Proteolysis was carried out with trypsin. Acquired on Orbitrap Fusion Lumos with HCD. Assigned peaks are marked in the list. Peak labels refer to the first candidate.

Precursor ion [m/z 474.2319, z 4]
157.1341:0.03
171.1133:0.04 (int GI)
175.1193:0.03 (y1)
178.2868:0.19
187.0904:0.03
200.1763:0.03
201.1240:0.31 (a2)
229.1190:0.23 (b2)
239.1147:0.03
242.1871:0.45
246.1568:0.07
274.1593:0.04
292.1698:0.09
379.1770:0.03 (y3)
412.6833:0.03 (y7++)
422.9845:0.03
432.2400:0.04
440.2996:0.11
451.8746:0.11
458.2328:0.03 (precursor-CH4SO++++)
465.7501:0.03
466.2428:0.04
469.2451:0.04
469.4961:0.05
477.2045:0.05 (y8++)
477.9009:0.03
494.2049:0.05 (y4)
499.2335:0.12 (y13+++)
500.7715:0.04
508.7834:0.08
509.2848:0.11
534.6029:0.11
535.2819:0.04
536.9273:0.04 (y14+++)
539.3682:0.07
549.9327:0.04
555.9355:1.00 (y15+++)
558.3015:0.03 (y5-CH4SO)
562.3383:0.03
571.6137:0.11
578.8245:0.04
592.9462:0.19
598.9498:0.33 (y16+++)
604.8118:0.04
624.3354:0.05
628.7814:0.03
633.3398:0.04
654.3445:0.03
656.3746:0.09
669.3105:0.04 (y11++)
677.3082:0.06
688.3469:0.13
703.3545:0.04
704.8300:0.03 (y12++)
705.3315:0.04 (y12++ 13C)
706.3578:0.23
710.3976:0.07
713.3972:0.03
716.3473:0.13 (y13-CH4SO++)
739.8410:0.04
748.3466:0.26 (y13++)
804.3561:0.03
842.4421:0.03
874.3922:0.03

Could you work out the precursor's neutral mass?
It is 1892.898 Da, since (m/z − 1.00728) × 4 gives that value.

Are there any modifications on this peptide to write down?
Yes. To report: oxidation on M16.

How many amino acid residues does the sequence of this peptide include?
A total of 17 residues.

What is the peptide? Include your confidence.
VEGISALRDESDKDGM[Oxidation]R
How sure: 99%
Not ruled out: n/a

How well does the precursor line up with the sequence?
Against the calculated m/z of 474.2297, the error is +4.6 ppm.

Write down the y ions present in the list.
y1, y3, y4, y7, y8, y11, y12, y13, y14, y15 and y16.

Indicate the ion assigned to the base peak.
The signal at m/z 555.9355 is annotated y15+++: the last 15 residues (GISALRDESDKDGMR), charge 3+.